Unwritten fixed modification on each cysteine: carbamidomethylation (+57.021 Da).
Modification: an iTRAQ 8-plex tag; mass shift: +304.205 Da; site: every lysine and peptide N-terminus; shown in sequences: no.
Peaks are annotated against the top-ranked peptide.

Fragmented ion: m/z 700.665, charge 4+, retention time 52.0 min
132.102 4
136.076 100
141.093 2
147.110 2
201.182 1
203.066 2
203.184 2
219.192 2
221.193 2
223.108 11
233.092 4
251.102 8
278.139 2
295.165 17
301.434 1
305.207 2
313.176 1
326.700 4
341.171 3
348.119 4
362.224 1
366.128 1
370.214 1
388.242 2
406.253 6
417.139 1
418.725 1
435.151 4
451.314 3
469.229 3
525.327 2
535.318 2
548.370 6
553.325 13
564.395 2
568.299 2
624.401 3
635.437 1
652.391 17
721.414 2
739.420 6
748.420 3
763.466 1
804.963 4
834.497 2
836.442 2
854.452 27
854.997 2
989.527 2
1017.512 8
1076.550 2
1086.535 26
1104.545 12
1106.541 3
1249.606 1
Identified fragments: 451.314 = y1, 564.395 = y2, 635.437 = y3, 748.420 = b7^2+, 804.963 = b8^2+, 739.420 = b7-H2O^2+
Best hit: VKEICQELVLSQEALK - probable
PTMs: only the fixed ones
Monoisotopic mass: 2798.6344 Da
Matched intensity: 6%
Cleavages seen: 5 of 15
Stretches of unproven order: V1-E7, V9-E13

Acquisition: The sample originates from Penaeus vannamei. Experimental condition: material: hepatopancreas; treatment: white spot syndrome virus infection; time: 12 h post infection. For digestion, trypsin was used. MS used: Q Exactive HF.